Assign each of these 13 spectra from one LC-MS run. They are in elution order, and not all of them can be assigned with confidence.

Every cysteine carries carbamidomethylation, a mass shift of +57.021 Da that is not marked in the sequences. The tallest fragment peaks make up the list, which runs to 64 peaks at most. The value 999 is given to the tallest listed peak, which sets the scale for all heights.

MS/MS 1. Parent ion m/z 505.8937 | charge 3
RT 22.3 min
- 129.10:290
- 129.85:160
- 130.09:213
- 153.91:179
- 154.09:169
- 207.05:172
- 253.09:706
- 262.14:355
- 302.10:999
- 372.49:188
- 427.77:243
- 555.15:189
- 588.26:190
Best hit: DHSVDRSDLNDDK (60%)
Marked peaks: b2 = 253.09, y2 = 262.14, y1-H2O = 129.10, y1-NH3 = 130.09

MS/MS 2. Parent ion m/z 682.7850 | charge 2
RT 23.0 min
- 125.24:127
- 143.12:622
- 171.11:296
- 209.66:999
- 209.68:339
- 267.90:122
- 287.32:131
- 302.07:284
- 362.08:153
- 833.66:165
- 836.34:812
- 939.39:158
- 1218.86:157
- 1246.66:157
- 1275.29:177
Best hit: GIENDPSNEDM[+15.9949]K (60%)
Marked peaks: y7 = 836.34, a2 = 143.12, b2 = 171.11

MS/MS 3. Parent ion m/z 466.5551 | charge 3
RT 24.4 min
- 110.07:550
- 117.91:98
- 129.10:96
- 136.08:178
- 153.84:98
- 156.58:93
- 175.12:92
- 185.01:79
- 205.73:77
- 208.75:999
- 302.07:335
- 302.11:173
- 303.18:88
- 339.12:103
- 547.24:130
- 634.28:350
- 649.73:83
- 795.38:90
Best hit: IKEETYSDEQR (90%)
Marked peaks: y5 = 634.28, Imm-Y = 136.08, y4 = 547.24, y1 = 175.12, y2 = 303.18

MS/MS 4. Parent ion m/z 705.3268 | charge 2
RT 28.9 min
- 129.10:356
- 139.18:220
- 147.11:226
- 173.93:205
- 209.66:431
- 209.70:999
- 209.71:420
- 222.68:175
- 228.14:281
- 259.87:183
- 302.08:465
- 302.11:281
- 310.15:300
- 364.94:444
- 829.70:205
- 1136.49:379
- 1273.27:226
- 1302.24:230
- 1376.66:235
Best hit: no reliable match

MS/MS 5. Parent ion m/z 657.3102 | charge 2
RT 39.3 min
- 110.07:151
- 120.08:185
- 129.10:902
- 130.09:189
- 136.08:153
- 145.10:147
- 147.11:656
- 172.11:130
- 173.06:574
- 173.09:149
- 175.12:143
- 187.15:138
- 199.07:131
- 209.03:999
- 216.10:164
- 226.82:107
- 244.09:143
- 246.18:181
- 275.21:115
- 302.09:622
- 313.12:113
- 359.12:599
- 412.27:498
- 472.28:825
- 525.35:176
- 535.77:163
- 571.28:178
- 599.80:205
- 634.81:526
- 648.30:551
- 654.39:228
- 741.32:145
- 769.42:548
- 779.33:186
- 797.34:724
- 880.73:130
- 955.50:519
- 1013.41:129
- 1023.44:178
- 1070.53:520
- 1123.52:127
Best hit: ENDWFFQSIK (55%)
Marked peaks: y1-H2O = 129.10, y1 = 147.11, b3 = 359.12, prec-H2O++ = 648.30, y6 = 769.42, y8 = 1070.53, y7 = 955.50, y1-NH3 = 130.09, Imm-F = 120.08, a2 = 216.10, y8++ = 535.77, b2 = 244.09

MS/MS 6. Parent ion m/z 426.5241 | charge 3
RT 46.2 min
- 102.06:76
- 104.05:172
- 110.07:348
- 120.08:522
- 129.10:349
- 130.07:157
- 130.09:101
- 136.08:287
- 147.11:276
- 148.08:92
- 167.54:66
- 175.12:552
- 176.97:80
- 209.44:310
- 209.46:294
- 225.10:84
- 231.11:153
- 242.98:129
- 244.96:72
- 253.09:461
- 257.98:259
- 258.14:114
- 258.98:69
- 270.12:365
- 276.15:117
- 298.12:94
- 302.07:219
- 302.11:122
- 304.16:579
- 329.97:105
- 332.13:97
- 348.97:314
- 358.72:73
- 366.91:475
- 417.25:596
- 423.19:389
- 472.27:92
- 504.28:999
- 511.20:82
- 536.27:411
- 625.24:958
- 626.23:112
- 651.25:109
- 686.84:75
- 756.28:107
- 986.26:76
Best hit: unassigned

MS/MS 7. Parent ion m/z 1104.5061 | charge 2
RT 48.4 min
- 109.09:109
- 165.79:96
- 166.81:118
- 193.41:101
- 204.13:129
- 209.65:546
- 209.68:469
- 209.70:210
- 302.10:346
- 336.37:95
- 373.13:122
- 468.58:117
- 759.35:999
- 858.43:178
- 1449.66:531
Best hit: [+42.0106]-SENVPDHQSTNVVPEEEAGK (60%)
Marked peaks: y7 = 759.35, b13 = 1449.66, y8 = 858.43, y2 = 204.13, b3 = 373.13

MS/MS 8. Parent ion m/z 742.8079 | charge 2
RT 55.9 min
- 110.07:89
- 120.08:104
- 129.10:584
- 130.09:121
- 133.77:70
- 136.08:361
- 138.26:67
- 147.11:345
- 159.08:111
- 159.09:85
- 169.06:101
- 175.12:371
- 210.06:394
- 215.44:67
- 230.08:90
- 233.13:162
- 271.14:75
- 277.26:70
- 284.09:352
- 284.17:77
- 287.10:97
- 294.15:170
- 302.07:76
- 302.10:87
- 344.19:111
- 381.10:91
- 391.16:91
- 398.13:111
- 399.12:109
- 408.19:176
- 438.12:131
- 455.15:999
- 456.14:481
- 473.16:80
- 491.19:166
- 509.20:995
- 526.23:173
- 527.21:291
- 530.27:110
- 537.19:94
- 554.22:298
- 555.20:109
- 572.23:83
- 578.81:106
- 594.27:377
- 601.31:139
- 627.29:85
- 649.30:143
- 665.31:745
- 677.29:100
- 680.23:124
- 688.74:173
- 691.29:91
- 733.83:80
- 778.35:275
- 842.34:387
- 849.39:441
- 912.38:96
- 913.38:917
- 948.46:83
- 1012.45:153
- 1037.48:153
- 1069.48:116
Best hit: EDNGGVCFGWMGR (65%)
Marked peaks: b5-H2O = 455.15, y7 = 913.38, b5-NH3 = 456.14, y1 = 175.12, b6-H2O = 554.22, y8 = 1012.45, y9 = 1069.48, b4-H2O = 398.13, b4-NH3 = 399.12, b6-NH3 = 555.20, Imm-F = 120.08, Imm-W = 159.09, b6 = 572.23, b5 = 473.16

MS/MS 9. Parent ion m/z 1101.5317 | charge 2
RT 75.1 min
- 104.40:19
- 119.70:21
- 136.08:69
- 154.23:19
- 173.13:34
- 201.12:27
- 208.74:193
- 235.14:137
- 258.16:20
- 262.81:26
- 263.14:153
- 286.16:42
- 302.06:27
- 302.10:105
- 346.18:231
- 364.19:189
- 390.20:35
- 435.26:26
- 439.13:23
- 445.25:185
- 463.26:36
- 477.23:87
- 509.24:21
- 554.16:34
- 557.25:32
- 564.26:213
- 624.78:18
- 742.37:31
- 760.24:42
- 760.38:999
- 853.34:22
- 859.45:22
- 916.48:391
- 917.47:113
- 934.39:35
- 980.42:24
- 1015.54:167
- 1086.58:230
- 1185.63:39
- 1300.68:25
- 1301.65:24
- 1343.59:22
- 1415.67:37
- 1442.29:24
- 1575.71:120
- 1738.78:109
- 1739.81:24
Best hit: no confident match
Part of the spectrum fits: YVTVYCDDVAVGVPVSSGEGK/2 at m/z 1101.03, with b2 = 263.14, b3 = 364.19, y4 = 390.20, b4 = 463.26, y5 = 477.23, y6 = 564.26, y8 = 760.38, y9 = 859.45, y10 = 916.48, y11 = 1015.54, y12 = 1086.58, y14 = 1300.68, y17 = 1738.78

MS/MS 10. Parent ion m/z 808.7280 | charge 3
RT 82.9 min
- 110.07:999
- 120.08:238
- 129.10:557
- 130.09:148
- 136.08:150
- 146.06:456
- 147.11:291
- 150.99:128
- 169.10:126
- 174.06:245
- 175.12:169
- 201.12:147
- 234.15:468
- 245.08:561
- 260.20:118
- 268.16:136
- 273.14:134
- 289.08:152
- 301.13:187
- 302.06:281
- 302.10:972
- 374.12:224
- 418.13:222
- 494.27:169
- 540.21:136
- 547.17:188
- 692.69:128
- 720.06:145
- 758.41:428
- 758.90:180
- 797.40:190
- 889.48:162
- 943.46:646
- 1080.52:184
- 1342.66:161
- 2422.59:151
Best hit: not identified

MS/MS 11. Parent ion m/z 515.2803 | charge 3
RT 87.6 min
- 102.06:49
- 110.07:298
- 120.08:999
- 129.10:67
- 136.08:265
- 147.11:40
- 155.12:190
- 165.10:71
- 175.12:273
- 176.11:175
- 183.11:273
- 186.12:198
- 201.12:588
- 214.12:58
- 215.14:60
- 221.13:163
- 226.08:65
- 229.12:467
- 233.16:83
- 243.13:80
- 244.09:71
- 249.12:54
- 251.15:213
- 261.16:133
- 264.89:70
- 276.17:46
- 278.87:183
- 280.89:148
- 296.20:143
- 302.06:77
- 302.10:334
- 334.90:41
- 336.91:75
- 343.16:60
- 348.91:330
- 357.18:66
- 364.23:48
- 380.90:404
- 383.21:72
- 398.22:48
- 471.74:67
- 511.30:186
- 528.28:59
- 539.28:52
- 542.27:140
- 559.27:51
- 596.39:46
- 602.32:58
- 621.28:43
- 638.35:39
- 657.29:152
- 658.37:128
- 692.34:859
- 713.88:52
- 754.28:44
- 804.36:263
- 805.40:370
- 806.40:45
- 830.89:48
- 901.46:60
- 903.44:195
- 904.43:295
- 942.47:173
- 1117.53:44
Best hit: VELFLHLPQYER (75%)
Marked peaks: Imm-F = 120.08, y5 = 692.34, a2 = 201.12, b2 = 229.12, Imm-H = 110.07, y1 = 175.12, Imm-Y = 136.08, int(LH) = 251.15, int(LFLH) = 511.30, y7 = 942.47, int(LF) = 261.16, y10++ = 658.37, int(LF-CO) = 233.16, int(EL) = 243.13, y7++ = 471.74, int(EL-CO) = 215.14, y8++ = 528.28, y11-H2O++ = 713.88, Imm-E = 102.06, int(FLH) = 398.22, int(LHL) = 364.23

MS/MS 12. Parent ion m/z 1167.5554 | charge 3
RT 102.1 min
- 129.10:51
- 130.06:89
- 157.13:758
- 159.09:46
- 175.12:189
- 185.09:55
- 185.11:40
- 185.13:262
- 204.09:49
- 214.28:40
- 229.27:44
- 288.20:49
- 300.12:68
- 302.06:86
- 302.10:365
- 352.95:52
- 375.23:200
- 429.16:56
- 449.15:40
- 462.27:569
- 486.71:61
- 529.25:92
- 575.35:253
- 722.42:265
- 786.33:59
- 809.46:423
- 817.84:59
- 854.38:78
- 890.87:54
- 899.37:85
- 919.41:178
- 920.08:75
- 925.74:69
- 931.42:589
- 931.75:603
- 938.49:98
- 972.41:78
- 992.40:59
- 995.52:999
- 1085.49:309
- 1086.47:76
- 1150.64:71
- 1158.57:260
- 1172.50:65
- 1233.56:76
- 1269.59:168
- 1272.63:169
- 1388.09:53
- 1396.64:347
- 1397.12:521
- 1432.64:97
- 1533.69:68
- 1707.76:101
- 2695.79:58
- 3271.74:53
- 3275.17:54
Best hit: no reliable match

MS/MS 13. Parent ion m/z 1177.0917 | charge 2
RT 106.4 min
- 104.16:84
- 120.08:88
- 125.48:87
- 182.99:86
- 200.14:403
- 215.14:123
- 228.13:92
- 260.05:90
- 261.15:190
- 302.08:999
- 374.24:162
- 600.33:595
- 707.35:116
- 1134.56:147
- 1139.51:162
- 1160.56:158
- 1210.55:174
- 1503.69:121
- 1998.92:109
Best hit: not identified

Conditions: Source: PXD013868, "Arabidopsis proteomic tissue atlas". Species of origin: Arabidopsis thaliana. Protein cleavage by trypsin. The instrument in this experiment was Q Exactive HF; ions were fragmented by HCD.